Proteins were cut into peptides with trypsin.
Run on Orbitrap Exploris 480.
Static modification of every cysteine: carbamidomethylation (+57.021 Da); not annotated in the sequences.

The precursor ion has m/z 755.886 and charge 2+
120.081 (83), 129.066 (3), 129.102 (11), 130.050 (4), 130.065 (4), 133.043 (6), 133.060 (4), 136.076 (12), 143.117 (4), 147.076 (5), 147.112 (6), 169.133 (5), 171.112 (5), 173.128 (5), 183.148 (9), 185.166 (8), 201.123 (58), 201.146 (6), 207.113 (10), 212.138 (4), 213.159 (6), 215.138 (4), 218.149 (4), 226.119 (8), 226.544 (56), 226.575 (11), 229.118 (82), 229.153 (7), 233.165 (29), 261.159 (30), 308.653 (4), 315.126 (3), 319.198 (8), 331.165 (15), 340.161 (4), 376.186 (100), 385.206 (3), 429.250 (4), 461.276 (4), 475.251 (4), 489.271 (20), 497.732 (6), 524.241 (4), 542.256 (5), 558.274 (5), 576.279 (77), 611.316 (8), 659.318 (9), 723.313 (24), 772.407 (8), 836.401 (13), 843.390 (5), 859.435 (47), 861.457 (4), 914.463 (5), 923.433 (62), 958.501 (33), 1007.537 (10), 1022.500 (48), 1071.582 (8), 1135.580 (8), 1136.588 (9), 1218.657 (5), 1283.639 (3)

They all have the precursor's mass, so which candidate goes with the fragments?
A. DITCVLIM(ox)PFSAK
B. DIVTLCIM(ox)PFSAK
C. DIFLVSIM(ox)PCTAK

Answer: C

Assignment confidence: 99%
Peak assignments: 147.112 y1, 218.149 y2, 319.198 y3, 576.279 y5, 723.313 y6, 836.401 y7, 923.433 y8, 1022.500 y9, 1135.580 y10, 229.118 b2, 376.186 b3, 489.271 b4, 129.102 y1-H2O, 558.274 y5-H2O, 659.318 y6-CH4SO, 859.435 y8-CH4SO, 958.501 y9-CH4SO, 1071.582 y10-CH4SO, 1218.657 y11-CH4SO, 201.123 a2, 461.276 a4, 185.166 internal LV-CO, 213.159 internal LV, 233.165 internal IF-CO, 261.159 internal IF, 120.081 immonium F, 133.043 immonium C(cam), 1136.588 y10 isotope